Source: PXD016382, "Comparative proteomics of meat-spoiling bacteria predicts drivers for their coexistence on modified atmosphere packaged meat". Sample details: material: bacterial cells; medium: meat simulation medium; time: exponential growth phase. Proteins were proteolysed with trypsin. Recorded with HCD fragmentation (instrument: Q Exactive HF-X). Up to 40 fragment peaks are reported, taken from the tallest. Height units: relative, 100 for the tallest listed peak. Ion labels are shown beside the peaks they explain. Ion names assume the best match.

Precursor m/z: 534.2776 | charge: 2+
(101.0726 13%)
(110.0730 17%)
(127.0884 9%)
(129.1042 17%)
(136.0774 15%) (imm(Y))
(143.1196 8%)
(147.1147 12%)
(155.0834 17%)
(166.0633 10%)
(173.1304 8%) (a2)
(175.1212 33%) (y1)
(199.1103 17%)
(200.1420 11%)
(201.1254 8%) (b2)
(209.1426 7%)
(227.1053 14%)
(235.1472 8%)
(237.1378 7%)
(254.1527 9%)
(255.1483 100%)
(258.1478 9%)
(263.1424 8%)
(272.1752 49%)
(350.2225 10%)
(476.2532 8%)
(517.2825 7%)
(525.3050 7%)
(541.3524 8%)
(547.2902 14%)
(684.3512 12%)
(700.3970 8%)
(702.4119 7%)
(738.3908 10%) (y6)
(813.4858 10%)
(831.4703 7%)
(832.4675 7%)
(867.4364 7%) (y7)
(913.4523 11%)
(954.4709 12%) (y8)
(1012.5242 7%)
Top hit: ISEYGTQ(deam)LR
Confidence: 0.90
Runners-up: none close
Modified residues: deamidation on Q7; Calculated mass: 1066.5295 Da; Mass error: +10.4 ppm; Share of listed intensity explained: 17%; Bond coverage: 4 of 8; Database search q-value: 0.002; From protein: Small ribosomal subunit protein uS4 (rpsD, A0AB35G0T1); Position in protein: 44-52